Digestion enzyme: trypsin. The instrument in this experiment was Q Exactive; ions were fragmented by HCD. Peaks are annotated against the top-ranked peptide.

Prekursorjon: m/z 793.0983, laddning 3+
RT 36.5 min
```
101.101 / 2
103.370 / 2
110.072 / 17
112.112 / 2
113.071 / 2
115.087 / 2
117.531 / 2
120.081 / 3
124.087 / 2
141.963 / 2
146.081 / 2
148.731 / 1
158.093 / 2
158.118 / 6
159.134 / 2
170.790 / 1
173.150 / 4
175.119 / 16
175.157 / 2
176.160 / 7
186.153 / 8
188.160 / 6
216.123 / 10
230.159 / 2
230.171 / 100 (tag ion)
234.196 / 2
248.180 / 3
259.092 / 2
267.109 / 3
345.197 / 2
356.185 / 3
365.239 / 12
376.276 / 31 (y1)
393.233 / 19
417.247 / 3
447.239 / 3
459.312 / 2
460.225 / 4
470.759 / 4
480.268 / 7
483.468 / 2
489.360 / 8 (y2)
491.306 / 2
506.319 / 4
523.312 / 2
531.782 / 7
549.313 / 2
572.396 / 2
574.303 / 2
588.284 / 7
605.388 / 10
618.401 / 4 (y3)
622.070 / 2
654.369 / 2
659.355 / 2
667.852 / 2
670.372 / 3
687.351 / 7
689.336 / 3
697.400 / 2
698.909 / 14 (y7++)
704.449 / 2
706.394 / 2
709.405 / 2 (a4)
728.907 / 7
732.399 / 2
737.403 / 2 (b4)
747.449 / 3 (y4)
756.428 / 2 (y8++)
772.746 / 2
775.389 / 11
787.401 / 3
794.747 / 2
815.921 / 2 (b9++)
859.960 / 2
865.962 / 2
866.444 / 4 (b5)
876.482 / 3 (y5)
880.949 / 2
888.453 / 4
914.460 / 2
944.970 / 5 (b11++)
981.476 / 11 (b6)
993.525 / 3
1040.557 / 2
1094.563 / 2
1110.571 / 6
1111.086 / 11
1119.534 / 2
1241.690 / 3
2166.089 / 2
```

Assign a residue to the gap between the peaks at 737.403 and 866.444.
The difference is 129.041, which corresponds to glutamate (E), residue mass 129.043.

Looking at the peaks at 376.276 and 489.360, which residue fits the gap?
gap=113.084; residue=leucine or isoleucine (L/I); residue mass=113.084

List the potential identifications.
#1 YSEK(+229.16)EDK(+229.16)YEEEIK(+229.16) | 99%

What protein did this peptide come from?
Tropomyosin alpha-4 chain (Tpm4, Q6IRU2), residues 178 to 190.

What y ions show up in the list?
y1, y2, y3, y4, y5, y7 and y8.

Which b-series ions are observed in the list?
b4, b5, b6, b9 and b11.

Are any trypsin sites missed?
The peptide has 2, after K4 and K7.